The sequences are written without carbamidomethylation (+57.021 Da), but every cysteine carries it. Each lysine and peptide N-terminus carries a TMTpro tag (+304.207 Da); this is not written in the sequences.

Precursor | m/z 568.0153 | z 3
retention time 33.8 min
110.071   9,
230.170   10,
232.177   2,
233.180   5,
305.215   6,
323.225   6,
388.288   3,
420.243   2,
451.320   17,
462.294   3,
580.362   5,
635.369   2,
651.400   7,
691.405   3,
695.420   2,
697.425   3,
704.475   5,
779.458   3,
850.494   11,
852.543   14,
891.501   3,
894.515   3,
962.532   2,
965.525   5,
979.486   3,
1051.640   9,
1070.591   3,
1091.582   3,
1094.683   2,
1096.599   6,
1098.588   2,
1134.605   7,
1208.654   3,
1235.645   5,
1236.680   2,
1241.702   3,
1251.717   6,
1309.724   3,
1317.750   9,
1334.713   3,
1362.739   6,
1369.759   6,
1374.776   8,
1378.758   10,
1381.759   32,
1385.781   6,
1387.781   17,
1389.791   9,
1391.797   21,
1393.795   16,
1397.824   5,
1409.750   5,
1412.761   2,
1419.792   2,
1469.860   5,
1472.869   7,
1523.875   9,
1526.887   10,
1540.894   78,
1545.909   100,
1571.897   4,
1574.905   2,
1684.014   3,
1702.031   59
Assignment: KDAQAEK
Confidence: 90%
Calculated monoisotopic mass: 1701.0243 Da | Error: -0.1 ppm | Explained intensity: 23% | Source protein: Cell cycle exit and neuronal differentiation protein 1 (Cend1, Q5FVI4) | Protein's organism: Rattus norvegicus | Observed mass: 1701.024 Da | Order not shown by the fragments: none
Labelled peaks:
451.320: y1 +K
580.362: y2 +E
651.400: y3 +A
779.458: y4 +Q
850.494: y5 +A
965.525: y6 +D
852.543: b2 +KD
462.294: b3^2 +A
1051.640: b4 +Q
1251.717: b6 +AE
1702.031: precursor
305.215: tag ion

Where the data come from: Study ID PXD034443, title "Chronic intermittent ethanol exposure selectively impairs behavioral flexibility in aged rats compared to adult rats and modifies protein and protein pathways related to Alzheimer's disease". The sample material stems from Rattus norvegicus. Cleavage enzyme: trypsin. Acquisition was done on Q Exactive HF.